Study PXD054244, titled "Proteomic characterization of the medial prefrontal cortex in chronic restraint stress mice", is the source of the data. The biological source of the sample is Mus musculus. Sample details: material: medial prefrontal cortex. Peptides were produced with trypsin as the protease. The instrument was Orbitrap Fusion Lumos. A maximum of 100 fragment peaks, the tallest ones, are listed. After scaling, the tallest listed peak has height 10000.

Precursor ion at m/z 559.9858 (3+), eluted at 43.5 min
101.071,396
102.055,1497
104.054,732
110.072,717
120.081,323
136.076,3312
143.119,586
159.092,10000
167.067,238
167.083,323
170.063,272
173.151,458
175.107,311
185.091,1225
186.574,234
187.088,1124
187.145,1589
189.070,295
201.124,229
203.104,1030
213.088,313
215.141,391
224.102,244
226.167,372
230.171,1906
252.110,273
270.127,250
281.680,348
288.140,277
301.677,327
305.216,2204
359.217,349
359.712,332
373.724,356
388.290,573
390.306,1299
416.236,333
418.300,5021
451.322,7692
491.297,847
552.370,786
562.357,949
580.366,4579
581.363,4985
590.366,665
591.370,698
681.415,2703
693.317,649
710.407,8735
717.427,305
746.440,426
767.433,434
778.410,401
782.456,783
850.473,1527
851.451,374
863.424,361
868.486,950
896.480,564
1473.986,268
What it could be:
1. (+304.21)-LYEWTTEK(+304.21) [0.99]
Modified residues: a TMTpro tag on the N-terminus and a TMTpro tag on K8; Theoretical neutral mass: 1676.9271 Da; Precursor error: +5.1 ppm; Source protein: DNA damage-binding protein 1 (Ddb1, Q3U1J4); Position in protein: 890-897; Organism: Mus musculus
Peak assignments:
  102.055 E immonium
  136.076 Y immonium
  159.092 W immonium
  175.107 TT-28 internal
  185.091 TT-18 internal
  203.104 TT internal
  226.167 y1(2+)
  281.680 y2-18(2+)
  305.216 whole tag
  390.306 a1
  418.300 b1
  451.322 y1
  562.357 y2-18
  580.366 y2
  581.363 b2
  681.415 y3
  710.407 b3
  782.456 y4
  868.486 a4
  896.480 b4